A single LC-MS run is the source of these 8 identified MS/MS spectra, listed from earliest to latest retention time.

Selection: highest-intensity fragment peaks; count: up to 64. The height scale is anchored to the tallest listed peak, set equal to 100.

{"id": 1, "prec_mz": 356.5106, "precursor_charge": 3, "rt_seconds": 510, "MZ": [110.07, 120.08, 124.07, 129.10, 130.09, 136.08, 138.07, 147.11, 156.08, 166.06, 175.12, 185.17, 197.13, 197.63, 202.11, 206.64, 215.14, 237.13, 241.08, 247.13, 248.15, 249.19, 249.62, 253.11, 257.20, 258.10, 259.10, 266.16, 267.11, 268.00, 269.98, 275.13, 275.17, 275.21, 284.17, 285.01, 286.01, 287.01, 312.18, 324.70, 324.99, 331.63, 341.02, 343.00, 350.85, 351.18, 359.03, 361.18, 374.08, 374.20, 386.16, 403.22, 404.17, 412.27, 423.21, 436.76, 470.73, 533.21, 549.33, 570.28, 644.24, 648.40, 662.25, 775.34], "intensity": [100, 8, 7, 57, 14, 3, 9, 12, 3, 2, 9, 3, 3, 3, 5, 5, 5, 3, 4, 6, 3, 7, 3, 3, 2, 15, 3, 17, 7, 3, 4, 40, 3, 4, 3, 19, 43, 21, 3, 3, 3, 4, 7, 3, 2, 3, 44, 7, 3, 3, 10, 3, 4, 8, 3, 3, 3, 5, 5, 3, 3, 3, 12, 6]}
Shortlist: {"RHEFHGER": "highly likely, 90%"}
Explained peaks: y1 +R 175.12, y3 +GE 361.18, y4++ +H 249.62, b3 +RHE 423.21, b4 +F 570.28, H immonium 110.07, F immonium 120.08
Another precursor seems to contribute: HHEEEIVHHKK, charge 4, m/z 356.44; its peaks: y1 147.11, b2 275.13, y2 275.21, b3 404.17, y3 412.27, b4 533.21, y4 549.33, b5 662.25, b6 775.34

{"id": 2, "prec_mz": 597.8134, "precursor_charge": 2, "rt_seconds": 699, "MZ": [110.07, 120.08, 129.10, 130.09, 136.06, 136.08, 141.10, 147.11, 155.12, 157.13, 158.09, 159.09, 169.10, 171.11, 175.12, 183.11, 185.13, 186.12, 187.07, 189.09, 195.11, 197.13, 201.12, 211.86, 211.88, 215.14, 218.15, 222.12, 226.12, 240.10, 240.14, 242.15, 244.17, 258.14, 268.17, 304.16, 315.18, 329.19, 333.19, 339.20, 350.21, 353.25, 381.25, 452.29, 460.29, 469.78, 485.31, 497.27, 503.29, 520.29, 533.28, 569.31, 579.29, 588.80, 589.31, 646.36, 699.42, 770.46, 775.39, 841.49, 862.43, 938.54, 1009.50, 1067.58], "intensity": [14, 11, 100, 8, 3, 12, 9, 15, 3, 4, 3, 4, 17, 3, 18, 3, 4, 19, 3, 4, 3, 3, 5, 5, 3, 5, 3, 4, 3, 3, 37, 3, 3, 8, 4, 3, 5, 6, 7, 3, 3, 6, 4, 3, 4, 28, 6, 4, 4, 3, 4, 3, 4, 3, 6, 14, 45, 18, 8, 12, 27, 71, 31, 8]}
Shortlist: {"GKFSEGEATLR": "almost certain, 99%"}
Explained peaks: y1 +R 175.12, y4 +ATL 460.29, y6 +GE 646.36, y7 +E 775.39, y8 +S 862.43, y9 +F 1009.50, y10++ +K 569.31, b2 +GK 186.12, b3 +F 333.19, y1-NH3 158.09, b2-NH3 169.10, b3-H2O 315.18, precursor-H2O++ 588.80, precursor-NH3++ 589.31, F immonium 120.08

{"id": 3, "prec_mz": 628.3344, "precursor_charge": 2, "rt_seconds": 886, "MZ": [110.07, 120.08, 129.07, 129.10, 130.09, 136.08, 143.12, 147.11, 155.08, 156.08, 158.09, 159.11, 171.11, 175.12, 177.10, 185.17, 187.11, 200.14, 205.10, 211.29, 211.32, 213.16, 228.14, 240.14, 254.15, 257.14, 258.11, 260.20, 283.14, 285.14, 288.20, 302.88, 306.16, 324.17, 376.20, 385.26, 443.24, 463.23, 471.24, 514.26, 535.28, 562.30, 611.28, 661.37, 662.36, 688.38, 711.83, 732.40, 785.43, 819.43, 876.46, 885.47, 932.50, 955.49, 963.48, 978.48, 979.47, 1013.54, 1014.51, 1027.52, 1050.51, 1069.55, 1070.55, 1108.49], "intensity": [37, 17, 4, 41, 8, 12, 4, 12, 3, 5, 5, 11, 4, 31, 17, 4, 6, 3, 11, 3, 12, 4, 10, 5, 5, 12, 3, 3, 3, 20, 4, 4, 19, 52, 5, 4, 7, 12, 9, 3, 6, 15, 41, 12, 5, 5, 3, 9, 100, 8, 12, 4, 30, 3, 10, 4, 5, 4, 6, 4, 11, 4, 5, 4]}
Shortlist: {"SVHFPGQAVGTR": "highly likely, 90%"}
Explained peaks: y1 +R 175.12, y7 688.38, y8 +P 785.43, y9 +F 932.50, y10 +H 1069.55, y10++ 535.28, b2 +SV 187.11, b3 +H 324.17, b4 +F 471.24, y1-NH3 158.09, b3-H2O 306.16, a2 159.11, a4 443.24, internal-AV-CO 143.12, internal-PG 155.08, internal-AV 171.11, internal-AVG 228.14, internal-HF-CO 257.14, internal-HF 285.14, H immonium 110.07, F immonium 120.08, y10 13C 1070.55

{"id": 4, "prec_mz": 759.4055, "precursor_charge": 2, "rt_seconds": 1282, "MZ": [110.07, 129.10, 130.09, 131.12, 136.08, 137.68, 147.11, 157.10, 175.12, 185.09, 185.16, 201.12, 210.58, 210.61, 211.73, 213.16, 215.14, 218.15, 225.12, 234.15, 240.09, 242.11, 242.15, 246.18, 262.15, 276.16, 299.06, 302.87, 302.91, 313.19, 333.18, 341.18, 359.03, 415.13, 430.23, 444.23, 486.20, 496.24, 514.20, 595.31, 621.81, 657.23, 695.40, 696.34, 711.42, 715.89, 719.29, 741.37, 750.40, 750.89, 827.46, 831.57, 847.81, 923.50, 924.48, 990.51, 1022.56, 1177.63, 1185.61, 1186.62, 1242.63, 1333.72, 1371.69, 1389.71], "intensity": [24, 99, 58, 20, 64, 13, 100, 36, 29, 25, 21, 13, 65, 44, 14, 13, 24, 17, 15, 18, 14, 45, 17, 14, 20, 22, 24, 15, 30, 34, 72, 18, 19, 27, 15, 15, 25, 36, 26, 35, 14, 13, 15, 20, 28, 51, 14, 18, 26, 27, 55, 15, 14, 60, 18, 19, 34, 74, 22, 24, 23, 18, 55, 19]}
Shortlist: {"SPGVTLRPDVYGEK": "almost certain, 99%"}
Explained peaks: y1 +K 147.11, y2 +E 276.16, y3 +G 333.18, y4 +Y 496.24, y5 +V 595.31, y10 1177.63, y12 +GV 1333.72, y13++ +P 715.89, b2 +SP 185.09, b3 +G 242.11, b4 +V 341.18, b7 +TLR 711.42, b9 +PD 923.50, b10 +V 1022.56, b11 +Y 1185.61, b12 +G 1242.63, b13 +E 1371.69, y1-H2O 129.10, y1-NH3 130.09, a2 157.10, a4 313.19, precursor-H2O++ 750.40, precursor-NH3++ 750.89, internal-VT 201.12, internal-TL 215.14, Y immonium 136.08, b11 13C 1186.62

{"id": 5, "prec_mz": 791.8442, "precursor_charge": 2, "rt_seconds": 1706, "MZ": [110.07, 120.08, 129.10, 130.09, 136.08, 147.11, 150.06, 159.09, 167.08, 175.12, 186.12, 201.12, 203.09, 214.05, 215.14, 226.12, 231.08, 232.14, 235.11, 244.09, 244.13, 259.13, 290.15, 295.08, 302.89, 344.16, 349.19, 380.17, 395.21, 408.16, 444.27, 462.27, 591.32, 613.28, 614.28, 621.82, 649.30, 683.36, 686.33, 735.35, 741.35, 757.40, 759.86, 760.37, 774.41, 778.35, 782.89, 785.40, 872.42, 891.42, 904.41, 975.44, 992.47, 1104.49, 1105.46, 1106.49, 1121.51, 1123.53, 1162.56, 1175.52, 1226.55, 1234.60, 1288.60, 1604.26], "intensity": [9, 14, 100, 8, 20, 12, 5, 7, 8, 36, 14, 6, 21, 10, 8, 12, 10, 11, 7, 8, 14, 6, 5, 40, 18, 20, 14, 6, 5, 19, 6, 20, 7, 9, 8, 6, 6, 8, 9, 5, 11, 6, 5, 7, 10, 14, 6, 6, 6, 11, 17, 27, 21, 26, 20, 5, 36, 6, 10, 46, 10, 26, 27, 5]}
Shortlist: {"M[+15.9949]M[+15.9949]IAEAYQSMYGR": "almost certain, 99%"}
Explained peaks: y1 +R 175.12, y2 +G 232.14, y3 +Y 395.21, y5 +SM 613.28, y6 +Q 741.35, y7 +Y 904.41, y8 +A 975.44, y9 +E 1104.49, y10 +A 1175.52, y11 +I 1288.60, b2 +M[+15.9949]M[+15.9949] 295.08, b3 +I 408.16, b2-CH4SO 231.08, b3-CH4SO 344.16, b7-CH4SO 778.35, a3 380.17, Y immonium 136.08

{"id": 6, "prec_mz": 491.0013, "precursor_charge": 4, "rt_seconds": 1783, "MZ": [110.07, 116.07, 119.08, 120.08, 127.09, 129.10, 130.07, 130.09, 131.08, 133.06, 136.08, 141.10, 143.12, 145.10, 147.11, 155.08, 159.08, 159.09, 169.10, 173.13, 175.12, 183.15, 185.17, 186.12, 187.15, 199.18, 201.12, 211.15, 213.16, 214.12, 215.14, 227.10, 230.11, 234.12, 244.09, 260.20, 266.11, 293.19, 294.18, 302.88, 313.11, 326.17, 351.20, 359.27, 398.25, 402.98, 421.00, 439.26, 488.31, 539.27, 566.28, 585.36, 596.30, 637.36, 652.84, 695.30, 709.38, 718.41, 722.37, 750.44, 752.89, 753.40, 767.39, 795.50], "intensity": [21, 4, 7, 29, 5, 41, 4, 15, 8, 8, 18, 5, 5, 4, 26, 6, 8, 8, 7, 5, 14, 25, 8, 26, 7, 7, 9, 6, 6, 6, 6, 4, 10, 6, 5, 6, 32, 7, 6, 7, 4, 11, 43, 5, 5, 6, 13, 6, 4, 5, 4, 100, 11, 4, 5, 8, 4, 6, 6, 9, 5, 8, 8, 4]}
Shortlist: {"NVDQSLIHEAEHDNLVK": "highly likely, 90%"}
Explained peaks: y1 +K 147.11, y3 +LV 359.27, y10++ 596.30, y11++ +I 652.84, y12++ +L 709.38, y13++ +S 752.89, b2 +NV 214.12, y1-H2O 129.10, y1-NH3 130.09, a2 186.12, H immonium 110.07, y13++ 13C 753.40

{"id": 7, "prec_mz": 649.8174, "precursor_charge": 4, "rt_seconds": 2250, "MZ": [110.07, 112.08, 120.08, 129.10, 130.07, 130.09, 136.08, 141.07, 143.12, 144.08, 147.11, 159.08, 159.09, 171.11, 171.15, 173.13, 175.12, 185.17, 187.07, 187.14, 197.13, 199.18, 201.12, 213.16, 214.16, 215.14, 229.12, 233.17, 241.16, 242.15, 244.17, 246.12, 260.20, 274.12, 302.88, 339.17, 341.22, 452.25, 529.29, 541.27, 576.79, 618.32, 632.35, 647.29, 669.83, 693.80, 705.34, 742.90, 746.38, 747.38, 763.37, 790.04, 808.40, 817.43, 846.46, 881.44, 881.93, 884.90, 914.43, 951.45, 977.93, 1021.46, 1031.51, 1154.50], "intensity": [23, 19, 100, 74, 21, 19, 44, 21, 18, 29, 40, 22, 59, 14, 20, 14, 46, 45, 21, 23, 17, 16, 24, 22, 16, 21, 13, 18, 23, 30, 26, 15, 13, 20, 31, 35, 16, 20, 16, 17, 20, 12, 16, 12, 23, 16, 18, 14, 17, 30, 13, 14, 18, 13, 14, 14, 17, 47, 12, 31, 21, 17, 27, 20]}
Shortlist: {"VLQLTSWDEDAWASKDTEAM[+15.9949]KR": "highly likely, 90%"}
Explained peaks: y1 +R 175.12, y9++ 541.27, y10++ +A 576.79, y11++ +W 669.83, y12++ +A 705.34, y15++ +DED 884.90, y16++ +W 977.93, y17++ +S 1021.46, b2 +VL 213.16, b3 +Q 341.22, b16-H2O++ 914.43, a2 185.17, W immonium 159.09

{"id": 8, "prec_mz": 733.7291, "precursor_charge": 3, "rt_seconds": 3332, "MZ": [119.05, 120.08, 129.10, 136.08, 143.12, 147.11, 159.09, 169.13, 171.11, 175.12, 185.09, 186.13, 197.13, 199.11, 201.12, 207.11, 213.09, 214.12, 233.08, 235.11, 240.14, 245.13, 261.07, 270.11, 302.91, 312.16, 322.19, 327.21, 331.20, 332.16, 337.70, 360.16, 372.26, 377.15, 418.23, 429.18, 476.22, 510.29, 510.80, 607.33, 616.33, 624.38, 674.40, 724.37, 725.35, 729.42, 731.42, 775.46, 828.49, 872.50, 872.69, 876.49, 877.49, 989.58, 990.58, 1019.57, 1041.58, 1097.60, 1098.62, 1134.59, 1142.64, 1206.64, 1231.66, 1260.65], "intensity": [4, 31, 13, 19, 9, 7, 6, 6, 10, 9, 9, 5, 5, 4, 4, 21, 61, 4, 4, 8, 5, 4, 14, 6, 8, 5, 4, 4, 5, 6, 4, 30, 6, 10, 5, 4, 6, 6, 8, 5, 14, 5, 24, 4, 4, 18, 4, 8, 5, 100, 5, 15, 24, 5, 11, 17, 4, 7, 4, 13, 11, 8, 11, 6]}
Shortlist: {"SDPVTLNVLYGPDVPTISPSK": "highly likely, 90%"}
Explained peaks: y1 +K 147.11, y3 +PS 331.20, y4 +S 418.23, y7 +PTI 729.42, y8 +V 828.49, y11 +GPD 1097.60, y12 +Y 1260.65, y1-H2O 129.10, Y immonium 136.08
Another precursor seems to contribute: FDNVLPVSLAFDK, charge 2, m/z 732.89; its peaks: b3 377.15, b4 476.22, y8 876.49, y9 989.58

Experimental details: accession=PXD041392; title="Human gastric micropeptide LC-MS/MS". Sample source (organism): Homo sapiens. Tissue or cells lysed in urea/thiourea/CHAPS buffer, sequential ultrafiltration (30, 10, 3 kDa); 3–10 kDa and <3 kDa fractions trypsin digested; nano C18 LC, data-dependent MS/MS on Orbitrap, Mascot search against ORF library. Digestion was done with trypsin. Note that the data were acquired on Orbitrap Fusion Lumos with HCD fragmentation.